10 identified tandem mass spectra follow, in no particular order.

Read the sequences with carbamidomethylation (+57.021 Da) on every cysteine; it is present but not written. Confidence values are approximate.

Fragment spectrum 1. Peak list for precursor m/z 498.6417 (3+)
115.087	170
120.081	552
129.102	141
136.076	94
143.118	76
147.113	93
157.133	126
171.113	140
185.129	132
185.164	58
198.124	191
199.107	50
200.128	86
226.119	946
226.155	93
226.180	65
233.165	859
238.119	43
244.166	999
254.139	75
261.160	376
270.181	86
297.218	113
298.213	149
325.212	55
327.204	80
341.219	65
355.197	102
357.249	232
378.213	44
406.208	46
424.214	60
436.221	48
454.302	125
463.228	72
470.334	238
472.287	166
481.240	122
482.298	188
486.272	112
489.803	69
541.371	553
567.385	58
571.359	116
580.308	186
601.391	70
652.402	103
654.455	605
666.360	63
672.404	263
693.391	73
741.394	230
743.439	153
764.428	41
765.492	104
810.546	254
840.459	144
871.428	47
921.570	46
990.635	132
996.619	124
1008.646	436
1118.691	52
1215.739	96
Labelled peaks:
| m/z | ion |
|---|---|
| 244.166 | y(2) |
| 226.119 | internal-PQ |
| 233.165 | a(2) |
| 654.455 | y(6) |
| 541.371 | y(5) |
| 120.081 | imm F |
| 1008.646 | y(10) |
| 261.160 | b(2) |
| 810.546 | y(8) |
| 470.334 | y(4) |
| 357.249 | y(3) |
| 741.394 | b(7) |
| 198.124 | internal-PQ-CO |
| 580.308 | internal-PQPTGV |
| 298.213 | internal-LAL |
| 840.459 | b(8) |
| 129.102 | y(1)-H2O |
| 171.113 | internal-PT-CO |
| 185.129 | internal-LA |
| 990.635 | y(10)-H2O |
| 157.133 | internal-LA-CO |
| 481.240 | internal-PQPTG |
| 486.272 | b(4) |
| 355.197 | internal-PTGV |
| 1215.739 | y(12)-H2O |
| 226.155 | y(2)-H2O |
| 147.113 | y(1) |
| 270.181 | internal-GVL |
| 341.219 | internal-GVLA |
| 666.360 | b(6)-H2O |
| 1118.691 | y(11)-H2O |
| 199.107 | internal-PT |
Putative IDs:
* IFPQPTGVLALLPK - secure
Modifications: none; Calculated mass: 1492.9017 Da; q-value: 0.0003; Residues whose order the peaks leave open: I1-F2, P3-Q4, P5-T6

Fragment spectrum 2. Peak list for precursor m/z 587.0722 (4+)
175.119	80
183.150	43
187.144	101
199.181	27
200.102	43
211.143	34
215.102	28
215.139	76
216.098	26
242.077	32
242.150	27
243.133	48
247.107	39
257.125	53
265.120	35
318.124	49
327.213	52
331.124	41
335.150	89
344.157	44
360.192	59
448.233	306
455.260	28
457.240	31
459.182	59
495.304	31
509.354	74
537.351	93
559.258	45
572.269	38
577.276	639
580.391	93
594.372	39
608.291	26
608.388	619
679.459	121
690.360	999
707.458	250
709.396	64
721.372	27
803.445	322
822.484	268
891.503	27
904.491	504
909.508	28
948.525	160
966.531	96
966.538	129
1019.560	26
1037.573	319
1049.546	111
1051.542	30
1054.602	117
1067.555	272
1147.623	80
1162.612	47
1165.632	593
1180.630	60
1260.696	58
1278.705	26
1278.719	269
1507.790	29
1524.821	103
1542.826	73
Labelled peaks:
| m/z | ion |
|---|---|
| 690.360 | y(5) |
| 577.276 | y(4) |
| 608.388 | b(6) |
| 1165.632 | b(12) |
| 904.491 | y(7) |
| 803.445 | y(6) |
| 1037.573 | b(11) |
| 448.233 | y(3) |
| 1067.555 | y(8) |
| 1278.719 | b(13) |
| 822.484 | b(8) |
| 707.458 | b(7) |
| 948.525 | b(10)-H2O |
| 966.538 | b(10) |
| 679.459 | a(7) |
| 1049.546 | y(8)-H2O |
| 1524.821 | b(15)-H2O |
| 187.144 | internal-TI-CO |
| 537.351 | b(5) |
| 580.391 | a(6) |
| 335.150 | y(2) |
| 1147.623 | b(12)-H2O |
| 175.119 | y(1) |
| 215.139 | internal-TI |
| 509.354 | a(5) |
| 1542.826 | b(15) |
| 1180.630 | y(9) |
| 1260.696 | b(13)-H2O |
| 257.125 | internal-GAQ |
| 327.213 | b(3) |
| 318.124 | y(2)-NH3 |
| 243.133 | internal-LE |
| 344.157 | internal-SGAQ |
| 183.150 | internal-PI-CO |
| 200.102 | internal-AQ |
| 331.124 | internal-DSGA |
| 247.107 | internal-YT-H2O |
| 265.120 | internal-YT |
| 211.143 | internal-PI |
| 909.508 | b(9) |
| 455.260 | b(9)^2+ |
| 215.102 | internal-VD |
| 891.503 | b(9)-H2O |
| 242.150 | internal-QL |
| 1019.560 | b(11)-H2O |
| 216.098 | internal-SGA |
Putative IDs:
* IGRPIAVDSGAQLYTILELCR - secure
Modifications: only the fixed ones; Calculated mass: 2344.2573 Da; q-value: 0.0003; Residues whose order the peaks leave open: I1-R3, P4-I5

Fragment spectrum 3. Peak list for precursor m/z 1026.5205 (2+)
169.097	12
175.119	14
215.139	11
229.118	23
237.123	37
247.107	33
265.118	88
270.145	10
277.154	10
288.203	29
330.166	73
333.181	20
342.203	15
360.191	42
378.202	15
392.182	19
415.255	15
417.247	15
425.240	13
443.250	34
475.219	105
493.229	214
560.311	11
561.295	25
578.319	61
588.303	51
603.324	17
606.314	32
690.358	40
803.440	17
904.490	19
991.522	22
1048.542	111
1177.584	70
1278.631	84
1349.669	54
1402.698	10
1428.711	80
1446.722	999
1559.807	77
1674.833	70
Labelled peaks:
| m/z | ion |
|---|---|
| 1446.722 | y(13) |
| 493.229 | b(4) |
| 1048.542 | y(9) |
| 475.219 | b(4)-H2O |
| 265.118 | b(2) |
| 1278.631 | y(11) |
| 1428.711 | y(13)-H2O |
| 1559.807 | y(14) |
| 330.166 | internal-TID |
| 1177.584 | y(10) |
| 1674.833 | y(15) |
| 578.319 | a(5) |
| 1349.669 | y(12) |
| 588.303 | b(5)-H2O |
| 360.191 | b(3)-H2O |
| 690.358 | y(5) |
| 237.123 | a(2) |
| 443.250 | internal-TIDL |
| 247.107 | b(2)-H2O |
| 606.314 | b(5) |
| 288.203 | y(2) |
| 229.118 | internal-ID |
| 991.522 | y(8) |
| 904.490 | y(7) |
| 603.324 | y(4) |
| 803.440 | y(6) |
| 417.247 | y(3) |
| 378.202 | b(3) |
| 342.203 | internal-IDL |
| 175.119 | y(1) |
| 169.097 | internal-PA |
| 215.139 | internal-TI |
| 270.145 | internal-PAT |
Putative IDs:
* YTIDLPATEGSTLSWELR - secure
Modifications: none; Calculated mass: 2051.0211 Da; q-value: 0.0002; Residues whose order the peaks leave open: Y1-T2

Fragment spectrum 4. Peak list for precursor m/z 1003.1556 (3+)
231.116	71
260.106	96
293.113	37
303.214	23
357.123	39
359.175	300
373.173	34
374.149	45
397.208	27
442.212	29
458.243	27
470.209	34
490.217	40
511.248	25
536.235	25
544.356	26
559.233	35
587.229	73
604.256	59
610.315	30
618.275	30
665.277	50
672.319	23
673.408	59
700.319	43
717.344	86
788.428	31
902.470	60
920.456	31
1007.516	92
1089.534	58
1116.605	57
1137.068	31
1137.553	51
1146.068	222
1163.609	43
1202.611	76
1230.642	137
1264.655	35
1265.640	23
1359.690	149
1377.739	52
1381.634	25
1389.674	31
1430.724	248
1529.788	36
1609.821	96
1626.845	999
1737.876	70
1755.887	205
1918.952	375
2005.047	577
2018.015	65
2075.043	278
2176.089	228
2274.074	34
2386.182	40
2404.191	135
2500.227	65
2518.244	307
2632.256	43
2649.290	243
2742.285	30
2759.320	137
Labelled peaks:
| m/z | ion |
|---|---|
| 1626.845 | y(14) |
| 1918.952 | y(16) |
| 2518.244 | y(22) |
| 359.175 | b(3) |
| 2075.043 | y(18) |
| 1430.724 | y(12) |
| 2649.290 | y(23) |
| 2176.089 | y(19) |
| 1146.068 | y(20)^2+ |
| 1755.887 | y(15) |
| 1359.690 | y(11) |
| 2759.320 | y(24)-H2O |
| 1230.642 | y(10) |
| 2404.191 | y(21) |
| 260.106 | internal-MQ |
| 1609.821 | y(14)-NH3 |
| 717.344 | b(6) |
| 1202.611 | y(21)^2+ |
| 587.229 | b(5)-NH3 |
| 231.116 | b(2) |
| 1737.876 | y(15)-H2O |
| 2018.015 | y(17) |
| 2500.227 | y(22)-H2O |
| 902.470 | y(7) |
| 673.408 | y(5) |
| 604.256 | b(5) |
| 1116.605 | y(9) |
| 1137.553 | y(20)-NH3^2+ |
| 374.149 | internal-QMN |
| 2632.256 | y(23)-NH3 |
| 700.319 | b(6)-NH3 |
| 490.217 | b(4) |
| 2386.182 | y(21)-H2O |
| 293.113 | internal-YE |
| 1529.788 | y(13) |
| 2274.074 | y(20)-NH3 |
| 373.173 | internal-DTGV |
| 788.428 | y(6) |
| 1137.068 | y(20)-H2O^2+ |
| 397.208 | internal-EPVA |
| 544.356 | y(4) |
| 511.248 | internal-PVAEN |
| 303.214 | y(2) |
Putative IDs:
* VMQMNIDTGVYEPVAENITNDEQLKR - secure
Modifications: none; Calculated mass: 3006.4427 Da; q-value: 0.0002; Residues whose order the peaks leave open: V1-M2, I18-T19, Q23-L24, K25-R26

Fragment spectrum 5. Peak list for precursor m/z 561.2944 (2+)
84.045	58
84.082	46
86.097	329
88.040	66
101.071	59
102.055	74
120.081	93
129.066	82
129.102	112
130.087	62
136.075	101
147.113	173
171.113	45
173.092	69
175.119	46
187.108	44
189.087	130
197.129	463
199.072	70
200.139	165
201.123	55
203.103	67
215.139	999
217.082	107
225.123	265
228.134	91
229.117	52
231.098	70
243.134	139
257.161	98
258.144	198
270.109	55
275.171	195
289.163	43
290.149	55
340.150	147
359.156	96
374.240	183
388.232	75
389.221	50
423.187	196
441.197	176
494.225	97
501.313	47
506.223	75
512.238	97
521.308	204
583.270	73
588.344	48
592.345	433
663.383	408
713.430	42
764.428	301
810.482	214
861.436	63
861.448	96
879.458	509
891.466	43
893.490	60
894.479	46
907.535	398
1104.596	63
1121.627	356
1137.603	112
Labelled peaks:
| m/z | ion |
|---|---|
| 215.139 | a(2) |
| 879.458 | y(8) |
| 592.345 | y(5) |
| 663.383 | y(6) |
| 86.097 | imm L/I |
| 764.428 | y(7) |
| 225.123 | b(2)-H2O |
| 521.308 | y(4) |
| 258.144 | y(2)-NH3 |
| 275.171 | y(2) |
| 374.240 | y(3) |
| 441.197 | b(4)-H2O |
| 147.113 | y(1) |
| 200.139 | internal-VQ-CO |
| 340.150 | b(3)-H2O |
| 243.134 | b(2) |
| 189.087 | internal-DT-CO |
| 129.102 | y(1)-H2O |
| 217.082 | internal-DT |
| 257.161 | y(2)-H2O |
| 512.238 | b(5)-H2O |
| 861.448 | y(8)-H2O |
| 359.156 | internal-DTAA |
| 120.081 | imm F |
| 228.134 | internal-VQ |
| 102.055 | a(1) |
| 583.270 | b(6)-H2O |
| 199.072 | internal-DT-H2O |
| 173.092 | internal-TA |
| 88.040 | imm D |
| 130.087 | y(1)-NH3 |
| 101.071 | imm Q |
| 84.045 | imm E-H2O |
| 201.123 | internal-ID-CO |
| 290.149 | internal-AAF |
| 229.117 | internal-ID |
| 389.221 | internal-AAFV |
| 84.082 | imm K-NH3 |
Putative IDs:
* EIDTAAFVQK - secure
Modifications: none; Calculated mass: 1120.5764 Da; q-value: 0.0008; Residues whose order the peaks leave open: E1-I2

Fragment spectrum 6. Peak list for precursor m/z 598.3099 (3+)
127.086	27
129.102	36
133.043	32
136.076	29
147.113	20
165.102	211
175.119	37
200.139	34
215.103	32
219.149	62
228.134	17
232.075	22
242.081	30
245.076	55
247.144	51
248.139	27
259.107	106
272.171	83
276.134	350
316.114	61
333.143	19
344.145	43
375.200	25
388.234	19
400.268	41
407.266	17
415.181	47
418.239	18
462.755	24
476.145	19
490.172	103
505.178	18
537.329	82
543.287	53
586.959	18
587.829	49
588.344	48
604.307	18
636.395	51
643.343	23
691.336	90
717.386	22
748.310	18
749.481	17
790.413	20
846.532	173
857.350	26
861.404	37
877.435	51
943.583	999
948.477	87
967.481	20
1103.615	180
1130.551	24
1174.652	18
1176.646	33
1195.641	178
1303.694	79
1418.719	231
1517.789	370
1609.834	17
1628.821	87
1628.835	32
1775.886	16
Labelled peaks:
| m/z | ion |
|---|---|
| 943.583 | y(8) |
| 1517.789 | y(13) |
| 276.134 | b(2) |
| 1418.719 | y(12) |
| 1103.615 | y(9) |
| 846.532 | y(7) |
| 259.107 | b(2)-NH3 |
| 1628.821 | y(14)-NH3 |
| 272.171 | y(2) |
| 537.329 | y(4) |
| 1303.694 | y(11) |
| 316.114 | internal-DEA |
| 245.076 | internal-DE |
| 636.395 | y(5) |
| 587.829 | y(10)^2+ |
| 415.181 | internal-VDEA |
| 344.145 | internal-VDE |
| 400.268 | y(3) |
| 175.119 | y(1) |
| 200.139 | internal-QV-CO |
| 215.103 | internal-VD |
| 133.043 | imm C(cam) |
| 248.139 | a(2) |
| 375.200 | b(3) |
| 643.343 | y(11)-H2O^2+ |
| 232.075 | internal-AC |
| 476.145 | internal-DEAC |
| 1174.652 | y(10) |
| 749.481 | y(6) |
| 228.134 | internal-QV |
| 407.266 | internal-PPLV |
Putative IDs:
* FQVDEACPPLVHKPR - secure
Modifications: only the fixed ones; Calculated mass: 1791.9090 Da; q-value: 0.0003; Residues whose order the peaks leave open: F1-Q2

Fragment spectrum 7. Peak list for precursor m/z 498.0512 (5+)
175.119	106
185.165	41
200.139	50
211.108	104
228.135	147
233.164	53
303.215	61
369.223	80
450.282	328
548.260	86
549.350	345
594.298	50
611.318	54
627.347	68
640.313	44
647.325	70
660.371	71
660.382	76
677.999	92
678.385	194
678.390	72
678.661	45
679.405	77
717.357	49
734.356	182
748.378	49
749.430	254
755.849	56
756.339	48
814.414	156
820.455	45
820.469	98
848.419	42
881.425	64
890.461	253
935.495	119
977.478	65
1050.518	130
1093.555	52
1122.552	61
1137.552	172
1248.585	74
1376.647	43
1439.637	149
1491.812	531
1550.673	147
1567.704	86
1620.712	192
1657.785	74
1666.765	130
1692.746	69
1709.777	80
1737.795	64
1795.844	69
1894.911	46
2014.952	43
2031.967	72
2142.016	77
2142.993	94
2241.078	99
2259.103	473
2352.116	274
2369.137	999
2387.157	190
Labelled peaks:
| m/z | ion |
|---|---|
| 2369.137 | y(20)-H2O |
| 2259.103 | y(19) |
| 549.350 | y(4) |
| 450.282 | y(3) |
| 749.430 | y(6) |
| 2387.157 | y(20) |
| 1137.552 | y(10) |
| 228.135 | b(2) |
| 1666.765 | b(14) |
| 1050.518 | y(9) |
| 935.495 | y(8) |
| 175.119 | y(1) |
| 211.108 | b(2)-NH3 |
| 2241.078 | y(19)-H2O |
| 820.469 | y(7) |
| 2142.993 | y(18)-NH3 |
| 677.999 | y(17)^3+ |
| 2142.016 | y(18)-H2O |
| 660.382 | y(5)-H2O |
| 1248.585 | y(11)-NH3 |
| 678.390 | y(5) |
| 2031.967 | y(17) |
| 1795.844 | y(15) |
| 1737.795 | b(15) |
| 303.215 | y(2) |
| 611.318 | b(10)^2+ |
| 1093.555 | b(9) |
| 200.139 | a(2) |
| 1894.911 | y(16) |
| 1376.647 | y(12)-NH3 |
| 2014.952 | y(17)-NH3 |
Putative IDs:
* VQVQHVHHQQQSDDAAEVFKR - secure
Modifications: none; Calculated mass: 2485.2211 Da; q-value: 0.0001; Residues whose order the peaks leave open: V3-Q4, H7-Q9

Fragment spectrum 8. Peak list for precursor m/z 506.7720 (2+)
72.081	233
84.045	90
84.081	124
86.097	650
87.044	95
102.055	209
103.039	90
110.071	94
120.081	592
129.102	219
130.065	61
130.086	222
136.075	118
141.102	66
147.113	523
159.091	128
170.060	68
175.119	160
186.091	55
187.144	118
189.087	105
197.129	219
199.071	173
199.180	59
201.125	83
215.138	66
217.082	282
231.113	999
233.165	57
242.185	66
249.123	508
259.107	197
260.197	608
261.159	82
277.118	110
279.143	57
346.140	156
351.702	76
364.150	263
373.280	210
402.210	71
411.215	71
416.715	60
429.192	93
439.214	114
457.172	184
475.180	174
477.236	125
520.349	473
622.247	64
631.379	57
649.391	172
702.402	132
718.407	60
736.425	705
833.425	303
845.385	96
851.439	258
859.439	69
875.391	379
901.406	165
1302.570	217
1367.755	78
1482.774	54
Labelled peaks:
| m/z | ion |
|---|---|
| 736.425 | y(6) |
| 86.097 | imm L/I |
| 260.197 | y(2) |
| 120.081 | imm F |
| 147.113 | y(1) |
| 249.123 | a(2) |
| 520.349 | y(4) |
| 217.082 | internal-SE |
| 364.150 | b(3) |
| 130.086 | y(1)-NH3 |
| 129.102 | y(1)-H2O |
| 373.280 | y(3) |
| 102.055 | a(1) |
| 259.107 | b(2)-H2O |
| 475.180 | b(4)-H2O |
| 199.071 | internal-SE-H2O |
| 649.391 | y(5) |
| 346.140 | b(3)-H2O |
| 477.236 | internal-SEFI |
| 84.081 | imm K-NH3 |
| 277.118 | b(2) |
| 189.087 | internal-SE-CO |
| 84.045 | imm E-H2O |
| 261.159 | internal-FI |
| 242.185 | y(2)-H2O |
| 622.247 | b(5)-H2O |
| 718.407 | y(6)-H2O |
| 233.165 | internal-FI-CO |
| 631.379 | y(5)-H2O |
Putative IDs:
* EFSEFILK - secure
Modifications: none; Calculated mass: 1011.5277 Da; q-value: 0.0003; Residues whose order the peaks leave open: E1-F2

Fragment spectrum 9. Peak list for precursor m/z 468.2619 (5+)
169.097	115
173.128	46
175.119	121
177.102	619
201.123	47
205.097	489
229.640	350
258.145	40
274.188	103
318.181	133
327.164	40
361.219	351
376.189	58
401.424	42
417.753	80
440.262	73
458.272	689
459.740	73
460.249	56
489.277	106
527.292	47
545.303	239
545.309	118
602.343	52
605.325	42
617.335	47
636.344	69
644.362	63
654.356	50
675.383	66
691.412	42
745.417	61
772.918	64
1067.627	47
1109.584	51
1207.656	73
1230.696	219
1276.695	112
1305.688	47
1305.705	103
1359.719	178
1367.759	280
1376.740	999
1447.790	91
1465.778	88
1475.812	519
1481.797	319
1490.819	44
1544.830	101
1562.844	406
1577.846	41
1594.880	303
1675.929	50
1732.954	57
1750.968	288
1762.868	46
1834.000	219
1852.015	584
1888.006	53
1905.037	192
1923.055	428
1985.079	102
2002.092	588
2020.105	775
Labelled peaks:
| m/z | ion |
|---|---|
| 2020.105 | y(19) |
| 458.272 | y(4) |
| 177.102 | a(2) |
| 2002.092 | y(19)-H2O |
| 1852.015 | y(17) |
| 205.097 | b(2) |
| 1923.055 | y(18) |
| 361.219 | y(3) |
| 229.640 | y(4)^2+ |
| 1481.797 | y(13) |
| 1594.880 | y(14) |
| 1750.968 | y(16) |
| 1367.759 | y(12) |
| 545.303 | y(5) |
| 1230.696 | y(11) |
| 1834.000 | y(17)-H2O |
| 1905.037 | y(18)-H2O |
| 318.181 | b(3) |
| 175.119 | y(1) |
| 169.097 | internal-PA |
| 274.188 | y(2) |
| 440.262 | y(4)-H2O |
| 1732.954 | y(16)-H2O |
| 527.292 | y(5)-H2O |
| 1067.627 | y(10) |
| 1577.846 | y(14)-NH3 |
| 327.164 | internal-PATG |
| 258.145 | internal-TGV |
Putative IDs:
* GFLPATGVLNHYRPVAVSPSVR - secure
Modifications: none; Calculated mass: 2336.2753 Da; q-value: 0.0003; Residues whose order the peaks leave open: G1-F2, G7-V8, R13-V17

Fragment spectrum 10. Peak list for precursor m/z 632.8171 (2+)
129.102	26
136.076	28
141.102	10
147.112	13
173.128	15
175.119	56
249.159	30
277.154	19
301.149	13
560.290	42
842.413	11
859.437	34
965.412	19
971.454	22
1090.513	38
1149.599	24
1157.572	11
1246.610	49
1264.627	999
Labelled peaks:
| m/z | ion |
|---|---|
| 1264.627 | precursor |
| 175.119 | y(1) |
| 560.290 | y(4) |
| 1090.513 | b(9) |
| 859.437 | y(7) |
| 249.159 | a(2) |
| 136.076 | imm Y |
| 971.454 | y(8)-NH3 |
| 277.154 | b(2) |
| 842.413 | y(7)-NH3 |
Putative IDs:
* YLEALDRNDR - probable
Modifications: none; Calculated mass: 1263.6208 Da; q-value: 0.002; Residues whose order the peaks leave open: Y1-L2, A4-D6, R7-D9

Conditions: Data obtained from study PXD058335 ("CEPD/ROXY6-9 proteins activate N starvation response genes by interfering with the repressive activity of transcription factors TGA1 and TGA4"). This one is from Arabidopsis thaliana. The digesting enzyme was trypsin. Recorded on Q Exactive HF. Fragments with a clear isotope pattern were recalculated as singly charged ions.